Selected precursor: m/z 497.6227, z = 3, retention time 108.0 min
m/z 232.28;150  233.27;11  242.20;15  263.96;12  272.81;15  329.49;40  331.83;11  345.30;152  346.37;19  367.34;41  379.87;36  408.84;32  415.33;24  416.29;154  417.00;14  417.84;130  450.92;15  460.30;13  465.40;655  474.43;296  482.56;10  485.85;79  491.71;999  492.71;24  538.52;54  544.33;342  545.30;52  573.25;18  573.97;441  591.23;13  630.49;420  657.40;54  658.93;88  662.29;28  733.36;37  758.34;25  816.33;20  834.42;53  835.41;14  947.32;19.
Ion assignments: 491.71 is precursor-H2O^3+, 465.40 is b7-H2O^2+, 573.97 is y11^2+ or b9^2+, 630.49 is b10^2+, 544.33 is y5, 474.43 is b7^2+, 416.29 is y4, 345.30 is y3 or b1, 232.28 is y2, 417.84 is b6^2+, 658.93 is b11^2+, 657.40 is y6, 538.52 is b8^2+, 834.42 is b6, 545.30 is y5 iso1, 329.49 is y6^2+, 733.36 is b5, 379.87 is y7^2+, 408.84 is b6-H2O^2+, 662.29 is b4, 758.34 is y7, 415.33 is y8^2+, 835.41 is b6 iso1
Likeliest peptide: (tmt)-DFVAATIQAIGR
Certainty: almost certain
Mods: a TMT 6/10/11-plex tag on the N-terminus
Elemental formula: C64[13C]4H112N17[15N]O19
Bonds covered: 7 of 11
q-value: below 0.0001
Measured neutral mass: 1489.846 Da
Order taken from the database: D1-A4, A9-I10

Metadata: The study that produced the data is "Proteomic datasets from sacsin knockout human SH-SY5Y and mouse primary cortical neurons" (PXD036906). Sample from Mus musculus. The digestion used trypsin. The experiment used CID for fragmentation. Fragment tolerance: 0.5 m/z.